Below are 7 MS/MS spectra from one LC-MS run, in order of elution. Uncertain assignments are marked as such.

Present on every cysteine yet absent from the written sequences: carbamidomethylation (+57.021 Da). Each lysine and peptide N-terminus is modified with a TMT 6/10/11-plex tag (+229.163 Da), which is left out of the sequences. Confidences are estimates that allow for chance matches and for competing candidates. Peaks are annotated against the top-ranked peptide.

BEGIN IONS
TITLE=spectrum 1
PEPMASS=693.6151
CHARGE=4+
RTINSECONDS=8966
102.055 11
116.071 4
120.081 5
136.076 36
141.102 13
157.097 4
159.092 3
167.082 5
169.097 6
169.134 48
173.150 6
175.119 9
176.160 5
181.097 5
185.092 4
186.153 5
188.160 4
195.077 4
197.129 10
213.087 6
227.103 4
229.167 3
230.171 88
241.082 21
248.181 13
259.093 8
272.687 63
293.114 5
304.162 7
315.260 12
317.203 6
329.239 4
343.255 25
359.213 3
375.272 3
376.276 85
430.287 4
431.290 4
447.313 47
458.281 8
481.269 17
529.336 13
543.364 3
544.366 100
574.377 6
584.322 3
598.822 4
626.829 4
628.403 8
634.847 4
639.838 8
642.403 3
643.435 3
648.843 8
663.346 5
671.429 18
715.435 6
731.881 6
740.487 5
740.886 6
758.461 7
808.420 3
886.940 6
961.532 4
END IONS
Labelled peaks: y3 (544.366), cleaved tag (230.171), y1 (376.276), y3^2 (272.687), PV-28 internal (169.134), y2 (447.313), imm Y (136.076), EE-18 internal (241.082), b6^2 (481.269), PA-28 internal (141.102), imm E (102.055), PV internal (197.129), EE internal (259.093), b9-18^2 (639.838), b9^2 (648.843), b11^2 (740.886), b11-18^2 (731.881), PA internal (169.097), PD internal (213.087), b13^2 (886.940), PS-18 internal (167.082), y5 (740.487), YE internal (293.114), PS internal (185.092), PS-28 internal (157.097), y2-17 (430.287), b6 (961.532), EP internal (227.103), y4 (643.435)
Candidate sequences:
  YSLRPDAYTPSYEEEPVPAK at M+1 | strong
Modifications: only the fixed ones
Formula: C121[13C]8H194N26[15N]2O39
Cleavages seen: 9 of 19

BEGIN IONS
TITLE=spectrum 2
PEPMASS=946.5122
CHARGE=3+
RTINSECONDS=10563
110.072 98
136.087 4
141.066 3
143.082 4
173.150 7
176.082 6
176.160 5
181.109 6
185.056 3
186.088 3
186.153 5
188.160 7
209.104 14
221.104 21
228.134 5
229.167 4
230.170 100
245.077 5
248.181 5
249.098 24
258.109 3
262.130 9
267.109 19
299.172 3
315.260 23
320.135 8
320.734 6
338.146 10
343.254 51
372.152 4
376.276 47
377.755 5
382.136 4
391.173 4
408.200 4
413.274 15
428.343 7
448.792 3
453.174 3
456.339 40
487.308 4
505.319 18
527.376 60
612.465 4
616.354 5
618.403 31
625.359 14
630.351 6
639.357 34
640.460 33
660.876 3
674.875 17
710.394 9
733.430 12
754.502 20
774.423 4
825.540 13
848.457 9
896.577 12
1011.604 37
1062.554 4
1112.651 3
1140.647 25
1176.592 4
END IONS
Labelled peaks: cleaved tag (230.170), imm H (110.072), b3 (527.376), b1 (343.254), y1 (376.276), b2 (456.339), b8 (1011.604), b10^2 (639.357), b4 (640.460), y3 (618.403), b9 (1140.647), EH-18 internal (249.098), a1 (315.260), b5 (754.502), EH internal (267.109), y2 (505.319), b11^2 (674.875), HA internal (209.104), b6 (825.540), b7 (896.577), y4 (733.430), EHA internal (338.146), y5 (848.457), b12^2 (710.394), EHA-18 internal (320.135), a2 (428.343), b10-18^2 (630.351), HA-28 internal (181.109), DE internal (245.077), IN internal (228.134), y7 (1062.554), HAAQ internal (408.200), b13^2 (774.423), y2-18 (487.308), a4 (612.465), AA internal (143.082), y8 (1176.592), DEH internal (382.136), NAAD internal (372.152), AIN internal (299.172), NA internal (186.088), a9 (1112.651), AAD internal (258.109), ADEH internal (453.174)
Candidate sequences:
  LIAINAADEHAAQINDVDDIEK at M+1 | very strong
Modifications: only the fixed ones
Formula: C117[13C]8H204N30[15N]2O42
Cleavages seen: 20 of 21

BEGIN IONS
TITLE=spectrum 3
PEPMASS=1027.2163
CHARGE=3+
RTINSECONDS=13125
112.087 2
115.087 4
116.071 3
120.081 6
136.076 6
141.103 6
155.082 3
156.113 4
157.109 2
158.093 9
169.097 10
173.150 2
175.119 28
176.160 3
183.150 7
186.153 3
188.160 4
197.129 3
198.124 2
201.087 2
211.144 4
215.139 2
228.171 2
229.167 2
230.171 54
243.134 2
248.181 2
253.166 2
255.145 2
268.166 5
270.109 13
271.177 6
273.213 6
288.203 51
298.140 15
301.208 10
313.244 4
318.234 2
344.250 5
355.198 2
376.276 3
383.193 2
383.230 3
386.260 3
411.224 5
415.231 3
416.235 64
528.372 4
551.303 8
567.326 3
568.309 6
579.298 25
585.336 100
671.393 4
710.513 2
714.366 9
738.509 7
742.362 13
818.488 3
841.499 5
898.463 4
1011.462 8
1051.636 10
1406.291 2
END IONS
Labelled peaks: y5 (585.336), b2 (416.235), cleaved tag (230.171), y2 (288.203), y1 (175.119), b3 (579.298), PAE internal (298.140), PGD internal (270.109), b4 (742.362), b1 (301.208), PA internal (169.097), a4 (714.366), y1-17 (158.093), b7 (1011.462), a3 (551.303), PLGLK internal (738.509), PL-28 internal (183.150), PA-28 internal (141.103), a1 (273.213), y2-17 (271.177), y5-17 (568.309), imm F (120.081), imm Y (136.076), PLG internal (268.166), PAEL internal (411.224), y8 (898.463), PL internal (211.144), KPTD internal (671.393), GLK internal (528.372), y13^2 (818.488), y5-18 (567.326), PG internal (155.082), imm R-17 (112.087), EL internal (243.134), AE internal (201.087), PGDL internal (383.193), EL-28 internal (215.139), y1-18 (157.109)
Candidate sequences:
  ADYYPGDLGFDPLGLKPTDPAELR at M+1 | strong
Modifications: only the fixed ones
Formula: C136[13C]8H218N30[15N]2O42
Cleavages seen: 10 of 23

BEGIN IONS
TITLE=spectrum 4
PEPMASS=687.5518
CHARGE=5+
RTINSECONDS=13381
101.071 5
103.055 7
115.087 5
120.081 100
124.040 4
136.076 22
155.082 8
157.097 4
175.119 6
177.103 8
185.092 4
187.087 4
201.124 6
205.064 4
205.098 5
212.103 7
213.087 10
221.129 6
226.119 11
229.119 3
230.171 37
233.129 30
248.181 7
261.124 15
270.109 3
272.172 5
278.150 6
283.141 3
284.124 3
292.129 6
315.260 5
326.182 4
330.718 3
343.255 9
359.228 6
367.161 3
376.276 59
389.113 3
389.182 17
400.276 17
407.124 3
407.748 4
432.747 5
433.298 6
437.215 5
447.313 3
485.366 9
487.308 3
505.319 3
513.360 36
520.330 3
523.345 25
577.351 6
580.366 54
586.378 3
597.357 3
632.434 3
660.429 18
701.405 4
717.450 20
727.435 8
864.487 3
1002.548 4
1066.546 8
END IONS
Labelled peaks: imm F (120.081), y1 (376.276), y3 (580.366), cleaved tag (230.171), b3 (513.360), PY-28 internal (233.129), y2 (523.345), imm Y (136.076), b5 (717.450), b4 (660.429), PYQ internal (389.182), b2 (400.276), PY internal (261.124), QP internal (226.119), PD internal (213.087), a3 (485.366), b1 (343.255), PG internal (155.082), y4 (727.435), b8 (1066.546), FG-28 internal (177.103), PGG internal (212.103), YQ internal (292.129), IS internal (201.124), imm Q (101.071), a1 (315.260), FG internal (205.098), PGGPQ internal (437.215), b8-64 (1002.548), GM[+15.9949] internal (205.064), SP internal (185.092), SP-28 internal (157.097), QPG internal (283.141), GPD internal (270.109), b6 (864.487), GM[+15.9949]SD internal (407.124), a4 (632.434), DI internal (229.119), PDA internal (284.124)
Candidate sequences:
  IGIFGM[+15.9949]SDISSPYQPGGPQSGPDATFGFK at M+1 | strong
Modifications: oxidation on M6
Formula: C150[13C]8H236N34[15N]2O47S
Cleavages seen: 11 of 28
Organism: Emiliania huxleyi

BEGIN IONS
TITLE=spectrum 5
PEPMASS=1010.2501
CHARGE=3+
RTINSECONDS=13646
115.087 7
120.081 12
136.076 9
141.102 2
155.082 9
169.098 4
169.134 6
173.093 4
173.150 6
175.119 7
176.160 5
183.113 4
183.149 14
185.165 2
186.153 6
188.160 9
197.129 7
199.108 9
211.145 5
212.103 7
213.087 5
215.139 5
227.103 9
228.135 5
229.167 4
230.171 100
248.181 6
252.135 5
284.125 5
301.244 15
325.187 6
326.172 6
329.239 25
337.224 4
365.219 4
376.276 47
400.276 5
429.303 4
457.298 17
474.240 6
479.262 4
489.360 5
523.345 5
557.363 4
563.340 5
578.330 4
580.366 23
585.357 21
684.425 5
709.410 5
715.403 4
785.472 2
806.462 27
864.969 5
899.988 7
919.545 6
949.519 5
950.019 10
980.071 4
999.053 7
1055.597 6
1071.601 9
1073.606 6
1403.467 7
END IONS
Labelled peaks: none
Candidate sequences: no peptide assigned

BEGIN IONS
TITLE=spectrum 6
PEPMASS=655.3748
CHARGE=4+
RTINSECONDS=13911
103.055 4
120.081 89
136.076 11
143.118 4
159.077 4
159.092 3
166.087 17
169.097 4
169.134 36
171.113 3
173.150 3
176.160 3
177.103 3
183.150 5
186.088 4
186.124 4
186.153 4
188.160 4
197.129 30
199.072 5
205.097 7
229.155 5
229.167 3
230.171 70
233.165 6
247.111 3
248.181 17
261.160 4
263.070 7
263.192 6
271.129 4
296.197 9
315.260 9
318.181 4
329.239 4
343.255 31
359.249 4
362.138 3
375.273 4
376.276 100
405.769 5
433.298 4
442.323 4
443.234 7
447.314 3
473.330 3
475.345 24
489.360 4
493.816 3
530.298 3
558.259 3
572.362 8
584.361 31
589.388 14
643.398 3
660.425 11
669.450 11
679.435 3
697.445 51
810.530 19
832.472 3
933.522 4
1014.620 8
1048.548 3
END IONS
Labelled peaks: y1 (376.276), imm F (120.081), cleaved tag (230.171), b5 (697.445), PV-28 internal (169.134), b4 (584.361), b1 (343.255), PV internal (197.129), y2 (475.345), b6 (810.530), y3 (589.388), a5 (669.450), y4 (660.425), a1 (315.260), PVV internal (296.197), b8 (1014.620), y3-17 (572.362), FG internal (205.097), M[+15.9949]D internal (263.070), PVVM[+15.9949] internal (443.234), IF-28 internal (233.165), IFG internal (318.181), TG internal (159.077), y7 (933.522), AN internal (186.088), IF internal (261.160), GL-28 internal (143.118), y1-17 (359.249), y6 (832.472), VM[+15.9949] internal (247.111), y4-17 (643.398), FG-28 internal (177.103), GL internal (171.113), PVVM[+15.9949]D internal (558.259), b5-18 (679.435), VM[+15.9949]D internal (362.138), y8 (1048.548)
Candidate sequences:
  LPSGLIFGLPVVM[+15.9949]DTGDANVK at M+1 | very strong
Modifications: oxidation on M13
Formula: C113[13C]8H199N25[15N]2O34S
Cleavages seen: 12 of 20
Organism: Emiliania huxleyi

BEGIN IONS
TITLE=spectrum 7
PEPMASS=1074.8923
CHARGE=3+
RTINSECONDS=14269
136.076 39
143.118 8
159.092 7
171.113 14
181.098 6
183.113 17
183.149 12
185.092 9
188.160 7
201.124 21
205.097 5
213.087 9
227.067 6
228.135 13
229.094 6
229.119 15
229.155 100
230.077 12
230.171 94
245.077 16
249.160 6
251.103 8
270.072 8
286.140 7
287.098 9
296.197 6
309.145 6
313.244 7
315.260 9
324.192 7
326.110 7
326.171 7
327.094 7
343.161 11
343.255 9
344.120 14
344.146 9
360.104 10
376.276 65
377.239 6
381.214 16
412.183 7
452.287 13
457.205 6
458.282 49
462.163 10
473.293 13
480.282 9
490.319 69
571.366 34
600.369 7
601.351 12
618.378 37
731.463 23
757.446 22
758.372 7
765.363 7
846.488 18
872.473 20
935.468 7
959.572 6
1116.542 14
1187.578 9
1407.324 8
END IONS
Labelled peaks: cleaved tag (230.171), y2 (490.319), y1 (376.276), b2 (458.282), imm Y (136.076), y3 (618.378), b3 (571.366), y4 (731.463), b4 (757.446), DL-28 internal (201.124), b5 (872.473), y5 (846.488), DE internal (245.077), DL internal (229.119), GGND internal (344.120), b7 (1116.542), LG internal (171.113), y2-17 (473.293), LGG internal (228.135), ND internal (230.077), y3-17 (601.351), GGLD internal (343.161), DED internal (360.104), b1 (343.255), b8 (1187.578), DLD internal (344.146), GND internal (287.098), a1 (315.260), LG-28 internal (143.118), GLD internal (286.140), y3-18 (600.369), imm W (159.092), GGN internal (229.094), DE-18 internal (227.067), y6 (959.572)
Candidate sequences:
  IDLWDEDALGGNDYLGGLDLDLQNK at M+2 | very strong
Modifications: only the fixed ones
Formula: C137[13C]8H224N32[15N]2O48
Cleavages seen: 13 of 24
Organism: Emiliania huxleyi

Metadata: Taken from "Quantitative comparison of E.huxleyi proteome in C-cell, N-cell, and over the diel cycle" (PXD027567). The sample was sourced from Emiliania huxleyi. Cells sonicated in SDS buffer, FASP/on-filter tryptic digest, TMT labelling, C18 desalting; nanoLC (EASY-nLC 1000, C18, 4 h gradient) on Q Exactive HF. Proteins were digested with trypsin. Instrument: Q Exactive HF, HCD.